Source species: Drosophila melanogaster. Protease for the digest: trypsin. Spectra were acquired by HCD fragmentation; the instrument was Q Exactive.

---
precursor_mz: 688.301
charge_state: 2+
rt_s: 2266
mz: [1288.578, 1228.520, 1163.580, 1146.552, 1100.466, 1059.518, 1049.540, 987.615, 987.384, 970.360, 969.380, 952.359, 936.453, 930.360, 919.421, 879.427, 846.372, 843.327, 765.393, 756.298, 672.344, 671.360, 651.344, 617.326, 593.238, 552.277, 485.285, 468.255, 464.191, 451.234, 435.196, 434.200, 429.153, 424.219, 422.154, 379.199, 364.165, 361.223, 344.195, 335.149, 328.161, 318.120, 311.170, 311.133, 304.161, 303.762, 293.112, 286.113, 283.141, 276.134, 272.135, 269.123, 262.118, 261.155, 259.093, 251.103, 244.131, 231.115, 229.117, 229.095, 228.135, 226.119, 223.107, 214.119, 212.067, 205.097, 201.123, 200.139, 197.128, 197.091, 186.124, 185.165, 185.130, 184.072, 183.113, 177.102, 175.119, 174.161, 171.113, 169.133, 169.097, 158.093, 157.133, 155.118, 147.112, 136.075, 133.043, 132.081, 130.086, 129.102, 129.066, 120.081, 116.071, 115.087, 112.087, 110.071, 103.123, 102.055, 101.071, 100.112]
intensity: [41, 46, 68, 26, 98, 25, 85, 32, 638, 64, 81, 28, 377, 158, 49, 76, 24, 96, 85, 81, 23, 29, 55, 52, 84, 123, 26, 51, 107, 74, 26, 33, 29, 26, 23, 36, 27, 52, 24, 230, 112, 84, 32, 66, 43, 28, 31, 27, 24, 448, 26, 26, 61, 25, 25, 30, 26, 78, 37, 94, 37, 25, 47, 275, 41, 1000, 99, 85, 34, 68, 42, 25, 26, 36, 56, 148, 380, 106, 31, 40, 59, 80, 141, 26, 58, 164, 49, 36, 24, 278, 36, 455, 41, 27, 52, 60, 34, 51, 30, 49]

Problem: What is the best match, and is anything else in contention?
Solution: FGAIGSSYEEC[Carbamidomethyl]R
Match confidence: secure, 99%

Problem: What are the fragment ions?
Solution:
101.071: internal GA-CO
102.055: imm E
112.087: imm R-NH3
120.081: imm F
129.066: internal GA
133.043: imm C(cam)
136.075: imm Y
157.133: internal AI-CO
158.093: y1-NH3
171.113: internal IG
175.119: y1
177.102: a2
185.130: internal AI
205.097: b2
223.107: internal SY-CO
251.103: internal SY
259.093: internal EE
276.134: b3
293.112: internal YE
318.120: y2-NH3
335.149: y2
422.154: internal YEE
464.191: y3
593.238: y4
756.298: y5
843.327: y6
930.360: y7
969.380: y8-H2O
970.360: y8-NH3
987.384: y8
1100.466: y9
1228.520: y11
Likely co-fragmented peptide: VNNLGNNVTFER, 2+, precursor 688.85. Ions: b2 214.119, y2 304.161, b3 328.161, y4 552.277, y5 651.344, y6 765.393, y7 879.427, y8 936.453, y9 1049.540, y10 1163.580